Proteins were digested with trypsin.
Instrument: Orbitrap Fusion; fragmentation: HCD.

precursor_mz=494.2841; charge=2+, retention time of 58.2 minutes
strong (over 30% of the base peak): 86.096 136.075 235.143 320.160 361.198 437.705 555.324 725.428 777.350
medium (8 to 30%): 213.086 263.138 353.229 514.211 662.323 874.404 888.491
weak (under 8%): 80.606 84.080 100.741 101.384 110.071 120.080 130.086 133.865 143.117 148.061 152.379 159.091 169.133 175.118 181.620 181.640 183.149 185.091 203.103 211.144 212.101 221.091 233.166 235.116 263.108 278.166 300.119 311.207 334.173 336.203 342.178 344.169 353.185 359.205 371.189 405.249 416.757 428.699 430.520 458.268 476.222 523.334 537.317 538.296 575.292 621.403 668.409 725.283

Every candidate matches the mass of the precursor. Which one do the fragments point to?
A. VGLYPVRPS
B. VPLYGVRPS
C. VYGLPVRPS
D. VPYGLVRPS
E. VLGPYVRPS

C
Matches among the b and y ions: 6 for A, 4 for B, 10 for C, 4 for D and 4 for E.

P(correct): 99%
Annotated peaks:
* 86.096 = immonium L/I
* 136.075 = immonium Y
* 183.149 = internal LP-CO
* 185.091 = y2-H2O
* 203.103 = y2
* 211.144 = internal LP
* 221.091 = internal YG
* 235.143 = a2
* 263.138 = b2
* 278.166 = y5²⁺
* 320.160 = b3
* 334.173 = internal YGL
* 342.178 = y3-NH3
* 353.229 = internal PVR
* 359.205 = y3
* 458.268 = y4
* 537.317 = y5-H2O
* 538.296 = y5-NH3
* 555.324 = y5
* 668.409 = y6
* 725.428 = y7
* 888.491 = y8